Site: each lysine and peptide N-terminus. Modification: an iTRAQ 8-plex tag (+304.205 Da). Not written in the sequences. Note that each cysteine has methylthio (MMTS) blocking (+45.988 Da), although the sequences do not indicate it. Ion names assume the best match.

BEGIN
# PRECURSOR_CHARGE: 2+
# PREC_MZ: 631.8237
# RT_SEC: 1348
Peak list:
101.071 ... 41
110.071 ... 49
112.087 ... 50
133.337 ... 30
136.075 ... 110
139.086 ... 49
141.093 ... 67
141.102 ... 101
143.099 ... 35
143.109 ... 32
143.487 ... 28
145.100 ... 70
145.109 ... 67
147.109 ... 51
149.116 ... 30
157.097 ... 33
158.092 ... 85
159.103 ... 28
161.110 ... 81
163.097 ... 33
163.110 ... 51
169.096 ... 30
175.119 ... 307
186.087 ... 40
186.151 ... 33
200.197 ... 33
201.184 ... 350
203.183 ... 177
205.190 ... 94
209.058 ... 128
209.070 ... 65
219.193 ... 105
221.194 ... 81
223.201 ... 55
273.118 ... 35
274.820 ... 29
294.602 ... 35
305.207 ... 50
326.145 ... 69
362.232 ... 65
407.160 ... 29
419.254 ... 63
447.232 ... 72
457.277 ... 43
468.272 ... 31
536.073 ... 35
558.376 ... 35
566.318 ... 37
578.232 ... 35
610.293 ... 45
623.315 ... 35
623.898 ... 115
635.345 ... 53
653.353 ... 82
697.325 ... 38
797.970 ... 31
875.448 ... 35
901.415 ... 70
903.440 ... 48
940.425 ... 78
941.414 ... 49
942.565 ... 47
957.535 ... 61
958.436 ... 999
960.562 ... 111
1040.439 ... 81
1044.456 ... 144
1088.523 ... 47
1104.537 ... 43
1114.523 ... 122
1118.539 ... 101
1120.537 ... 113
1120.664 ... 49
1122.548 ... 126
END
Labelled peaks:
175.119	y1
447.232	y4
610.293	y5
697.325	y6
901.415	y8
362.232	b1
419.254	b2
566.318	b3
653.353	b4
903.440	b6
1088.523	b8
158.092	y1-NH3
635.345	b4-H2O
875.448	a6
623.315	prec-NH3^2
101.071	immonium Q
112.087	immonium R-NH3
136.075	immonium Y
Peptide candidates: {"GGFSYSGQR": "very high"}
Formula: C48[13C]7H83N16[15N]O17
Monoisotopic mass: 1261.6358 Da
Precursor mass error: -2.3 ppm
Share of listed intensity explained: 21%
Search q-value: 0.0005

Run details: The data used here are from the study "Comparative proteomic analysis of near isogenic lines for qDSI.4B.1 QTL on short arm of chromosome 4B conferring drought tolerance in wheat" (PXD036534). Taxon: Triticum aestivum. Near-isogenic wheat lines differing at the drought tolerance QTL qDSI.4B.1 on chromosome 4BS (tolerant versus susceptible isolines) were grown under well-watered or drought stress conditions, and flag leaves were sampled 7 days after anthesis. Leaf proteomes were compared by iTRAQ 8-plex labelling to find proteins behind the tolerance, with three biological replicates. Conditions of this sample: strain: near-isogenic line pair qDSI.4B.1-8; material: flag leaf; time: 7 days after anthesis; fraction: 8. The digestion used trypsin. Mass spectrometer: Q Exactive HF.